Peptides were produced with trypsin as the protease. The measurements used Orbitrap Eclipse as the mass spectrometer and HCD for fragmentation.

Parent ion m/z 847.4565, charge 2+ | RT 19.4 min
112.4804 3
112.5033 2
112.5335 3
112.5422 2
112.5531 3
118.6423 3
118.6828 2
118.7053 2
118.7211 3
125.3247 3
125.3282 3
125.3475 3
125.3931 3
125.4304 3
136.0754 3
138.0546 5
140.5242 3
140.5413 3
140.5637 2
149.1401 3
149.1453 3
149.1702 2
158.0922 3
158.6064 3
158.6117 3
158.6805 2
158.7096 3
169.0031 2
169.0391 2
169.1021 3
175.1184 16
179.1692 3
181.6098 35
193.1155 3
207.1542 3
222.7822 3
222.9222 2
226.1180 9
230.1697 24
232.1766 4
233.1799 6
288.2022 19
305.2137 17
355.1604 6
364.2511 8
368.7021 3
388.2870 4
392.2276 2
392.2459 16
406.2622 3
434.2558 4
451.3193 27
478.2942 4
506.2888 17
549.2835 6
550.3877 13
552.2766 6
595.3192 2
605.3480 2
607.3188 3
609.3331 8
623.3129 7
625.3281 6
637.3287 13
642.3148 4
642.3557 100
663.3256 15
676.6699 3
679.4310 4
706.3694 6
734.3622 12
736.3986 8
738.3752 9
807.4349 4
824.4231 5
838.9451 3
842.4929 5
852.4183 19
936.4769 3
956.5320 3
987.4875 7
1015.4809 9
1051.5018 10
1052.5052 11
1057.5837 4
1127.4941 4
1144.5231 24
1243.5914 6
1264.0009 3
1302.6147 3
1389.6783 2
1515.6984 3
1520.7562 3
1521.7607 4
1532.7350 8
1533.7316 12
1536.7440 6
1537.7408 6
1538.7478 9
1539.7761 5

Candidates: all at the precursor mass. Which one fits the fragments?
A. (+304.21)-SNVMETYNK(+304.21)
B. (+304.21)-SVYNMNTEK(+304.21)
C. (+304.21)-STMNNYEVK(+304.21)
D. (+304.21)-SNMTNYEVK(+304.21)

(D)

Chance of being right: 99%
Explained peaks: 451.3193 y1; 550.3877 y2; 679.4310 y3; 842.4929 y4; 956.5320 y5; 1057.5837 y6; 392.2459 b1; 506.2888 b2; 637.3287 b3; 738.3752 b4; 852.4183 b5; 1015.4809 b6; 1144.5231 b7; 1243.5914 b8; 1127.4941 b7-NH3; 364.2511 a1; 478.2942 a2; 609.3331 a3; 824.4231 a5; 987.4875 a6; 838.9451 precursor-NH3^2; 136.0754 imm Y; 305.2137 intact tag